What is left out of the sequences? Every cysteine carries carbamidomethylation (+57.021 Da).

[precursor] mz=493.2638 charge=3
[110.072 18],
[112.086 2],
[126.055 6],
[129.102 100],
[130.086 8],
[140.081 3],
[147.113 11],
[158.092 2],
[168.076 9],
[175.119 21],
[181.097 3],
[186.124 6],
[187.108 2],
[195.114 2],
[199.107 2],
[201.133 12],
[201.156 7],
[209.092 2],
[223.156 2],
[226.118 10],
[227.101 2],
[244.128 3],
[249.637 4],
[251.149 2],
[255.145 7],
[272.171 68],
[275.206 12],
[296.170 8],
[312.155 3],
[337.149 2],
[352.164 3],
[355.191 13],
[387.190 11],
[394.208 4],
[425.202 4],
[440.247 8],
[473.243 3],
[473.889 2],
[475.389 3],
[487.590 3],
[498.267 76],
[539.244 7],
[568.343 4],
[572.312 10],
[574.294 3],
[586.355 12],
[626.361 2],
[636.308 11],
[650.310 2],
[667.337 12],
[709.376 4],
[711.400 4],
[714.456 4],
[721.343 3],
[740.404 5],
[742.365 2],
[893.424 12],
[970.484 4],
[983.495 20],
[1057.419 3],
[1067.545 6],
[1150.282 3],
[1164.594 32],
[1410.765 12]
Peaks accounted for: 112.09 = immonium R-NH3; 158.09 = a2; 168.08 = b2-H2O; 175.12 = y1; 249.64 = y4^2+; 255.15 = y2-NH3; 272.17 = y2; 296.17 = b3-H2O; 394.21 = b4-NH3; 425.20 = int PPTE; 487.59 = parent-NH3^3+; 498.27 = y4; 539.24 = int PPTEN; 574.29 = y10-NH3^2+; 626.36 = y5; 667.34 = int PPTENK; 740.40 = y6; 1067.55 = y9; 1164.59 = y10
First choice: QGKPPTENKPEPR
Est. probability: 99%
Modified residues: none
Matched intensity: 43%
Backbone bonds with an ion: 7 of 12

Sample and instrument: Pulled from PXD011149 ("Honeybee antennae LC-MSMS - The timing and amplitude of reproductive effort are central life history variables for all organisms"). organism=Apis mellifera. Digestion protease: trypsin. Instrument for these spectra: Q Exactive.